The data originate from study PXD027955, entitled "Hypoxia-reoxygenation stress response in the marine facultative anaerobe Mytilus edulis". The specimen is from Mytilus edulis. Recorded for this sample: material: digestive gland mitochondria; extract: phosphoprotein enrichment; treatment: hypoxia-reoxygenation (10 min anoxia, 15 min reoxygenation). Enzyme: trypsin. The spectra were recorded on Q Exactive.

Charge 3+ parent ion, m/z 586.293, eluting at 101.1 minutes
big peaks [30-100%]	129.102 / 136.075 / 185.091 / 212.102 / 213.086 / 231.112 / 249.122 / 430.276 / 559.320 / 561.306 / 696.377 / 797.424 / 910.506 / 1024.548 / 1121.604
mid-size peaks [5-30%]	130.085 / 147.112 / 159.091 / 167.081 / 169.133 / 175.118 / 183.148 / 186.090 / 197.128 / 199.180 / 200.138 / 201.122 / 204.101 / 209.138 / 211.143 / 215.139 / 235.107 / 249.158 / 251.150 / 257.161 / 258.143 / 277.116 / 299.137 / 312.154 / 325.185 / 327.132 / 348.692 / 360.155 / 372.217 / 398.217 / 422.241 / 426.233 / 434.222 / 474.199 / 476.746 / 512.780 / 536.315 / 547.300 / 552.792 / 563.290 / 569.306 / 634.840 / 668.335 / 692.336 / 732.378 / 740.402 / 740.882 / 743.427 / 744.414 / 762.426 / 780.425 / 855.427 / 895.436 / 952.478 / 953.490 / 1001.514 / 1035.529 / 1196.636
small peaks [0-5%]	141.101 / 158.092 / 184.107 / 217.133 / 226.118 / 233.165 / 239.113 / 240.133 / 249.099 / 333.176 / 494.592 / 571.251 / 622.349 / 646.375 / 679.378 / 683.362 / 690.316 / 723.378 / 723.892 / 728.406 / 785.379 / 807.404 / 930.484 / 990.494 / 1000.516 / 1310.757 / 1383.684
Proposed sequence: EFPDFPNITHEGVVR (confidence 0.99)
Chemical formula: C80H117N21O24
Theoretical neutral mass: 1755.8580 Da
Explained intensity: 39%
Cleavages seen: 10 of 14
Source protein: PrlC (MEDL_1095, A0A8S3PS05)
Protein positions: 70-84
Interpreted peaks:
175.118 y1
430.276 y4
559.320 y5
696.377 y6
348.692 y6^2
797.424 y7
910.506 y8
1024.548 y9
512.780 y9^2
1121.604 y10
561.306 y10^2
634.840 y11^2
740.882 y13^2
277.116 b2
158.092 y1-NH3
257.161 y2-NH3
552.792 y10-NH3^2
249.122 a2
325.185 internal PNI
360.155 internal FPD
426.233 internal PNIT
474.199 internal DFPN
563.290 internal PNITH
571.251 internal PDFPN
692.336 internal PNITHE